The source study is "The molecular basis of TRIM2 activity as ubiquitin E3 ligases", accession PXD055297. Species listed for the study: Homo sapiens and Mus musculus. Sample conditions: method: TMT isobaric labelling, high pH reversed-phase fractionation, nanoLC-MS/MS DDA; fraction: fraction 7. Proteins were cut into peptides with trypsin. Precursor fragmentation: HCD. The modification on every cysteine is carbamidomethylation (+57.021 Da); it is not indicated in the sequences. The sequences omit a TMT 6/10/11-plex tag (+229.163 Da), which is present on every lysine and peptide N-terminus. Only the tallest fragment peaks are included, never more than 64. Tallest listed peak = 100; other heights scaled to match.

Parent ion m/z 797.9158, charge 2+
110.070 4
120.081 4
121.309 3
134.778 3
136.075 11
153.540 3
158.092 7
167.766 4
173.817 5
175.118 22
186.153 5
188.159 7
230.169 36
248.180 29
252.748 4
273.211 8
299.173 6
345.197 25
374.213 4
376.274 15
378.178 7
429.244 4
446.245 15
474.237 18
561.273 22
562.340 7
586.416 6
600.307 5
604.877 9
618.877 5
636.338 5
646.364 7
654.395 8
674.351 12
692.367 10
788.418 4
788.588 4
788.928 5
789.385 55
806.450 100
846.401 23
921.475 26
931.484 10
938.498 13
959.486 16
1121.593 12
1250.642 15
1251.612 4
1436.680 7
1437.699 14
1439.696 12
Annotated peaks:
- 175.118: y1
- 636.338: y5
- 806.450: y7
- 921.475: y8
- 1121.593: y10
- 1250.642: y11
- 345.197: b1
- 474.237: b2
- 561.273: b3
- 674.351: b4
- 789.385: b5
- 846.401: b6
- 959.486: b7
- 158.092: y1-NH3
- 378.178: y3-NH3
- 446.245: a2
- 299.173: internal LQG
- 136.075: immonium Y
- 230.169: cleaved tag
Best candidate: DESLN(deam)GLLQGYR
Posterior probability: 0.99
Calculated mass: 1593.8201 Da
Explained intensity: 65%
Bonds covered: 8 of 11
Measured neutral mass: 1593.817 Da
Residues the ladder does not order: L8-Y11